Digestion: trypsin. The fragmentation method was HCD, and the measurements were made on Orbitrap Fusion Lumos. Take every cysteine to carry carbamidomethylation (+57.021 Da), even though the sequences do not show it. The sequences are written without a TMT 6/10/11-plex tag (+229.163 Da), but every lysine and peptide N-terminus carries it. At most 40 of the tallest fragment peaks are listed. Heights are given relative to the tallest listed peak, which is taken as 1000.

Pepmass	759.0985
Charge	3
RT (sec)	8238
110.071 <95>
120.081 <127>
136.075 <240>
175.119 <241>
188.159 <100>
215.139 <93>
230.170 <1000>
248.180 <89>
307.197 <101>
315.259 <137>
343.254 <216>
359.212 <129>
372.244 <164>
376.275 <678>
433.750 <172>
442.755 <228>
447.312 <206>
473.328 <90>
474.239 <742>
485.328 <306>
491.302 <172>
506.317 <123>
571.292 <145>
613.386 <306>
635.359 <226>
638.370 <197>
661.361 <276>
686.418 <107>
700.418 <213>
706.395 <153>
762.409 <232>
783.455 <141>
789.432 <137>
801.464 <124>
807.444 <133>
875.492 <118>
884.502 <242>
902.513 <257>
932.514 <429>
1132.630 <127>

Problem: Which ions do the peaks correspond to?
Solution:
175.119  y1
230.170  whole tag
372.244  b2
485.328  b3
613.386  b4
661.361  y7
700.418  b5
762.409  y8
783.455  b6-H2O
801.464  b6
875.492  y9
884.502  b7-H2O
902.513  b7
932.514  y10
1132.630  y12

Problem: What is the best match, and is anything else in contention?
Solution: AALQSTTLQSLGLTGGSATIR, very high

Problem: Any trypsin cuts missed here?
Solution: No site was missed.

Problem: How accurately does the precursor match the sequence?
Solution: The calculated m/z equals 759.0988; accordingly, the error equals -0.4 ppm.

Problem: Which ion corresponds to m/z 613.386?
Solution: The peak at m/z 613.386 is b4: the first 4 residues (AALQ), charge 1+.